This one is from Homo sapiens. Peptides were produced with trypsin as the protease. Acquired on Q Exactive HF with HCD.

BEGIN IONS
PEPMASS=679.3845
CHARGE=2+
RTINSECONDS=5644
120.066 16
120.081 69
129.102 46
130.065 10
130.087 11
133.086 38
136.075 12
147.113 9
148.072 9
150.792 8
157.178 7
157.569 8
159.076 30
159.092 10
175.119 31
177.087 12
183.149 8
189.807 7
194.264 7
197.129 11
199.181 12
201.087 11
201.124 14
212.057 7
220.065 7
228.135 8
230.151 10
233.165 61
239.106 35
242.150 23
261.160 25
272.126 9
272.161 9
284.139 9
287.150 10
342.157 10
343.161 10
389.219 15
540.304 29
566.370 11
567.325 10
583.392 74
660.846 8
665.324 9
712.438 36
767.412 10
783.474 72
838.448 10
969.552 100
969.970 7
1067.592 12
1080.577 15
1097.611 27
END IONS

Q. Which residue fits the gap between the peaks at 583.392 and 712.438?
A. The gap is 129.046, which matches glutamate (E), residue mass 129.043.

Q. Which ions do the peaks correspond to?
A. y1 +R = 175.119, y5 = 583.392, y6 +E = 712.438, y7 +A = 783.474, y8 +W = 969.552, y9 +Q = 1097.611, b2 +FL = 261.160, b3 +Q = 389.219, y5-NH3 = 566.370, y9-NH3 = 1080.577, y9-H2O++ = 540.304, a2 = 233.165, internal AE = 201.087, internal LQ = 242.150, imm F = 120.081, imm W = 159.092

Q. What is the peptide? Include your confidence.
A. FLQWAEPIVVR
Reliability: confident

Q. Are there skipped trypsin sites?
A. No.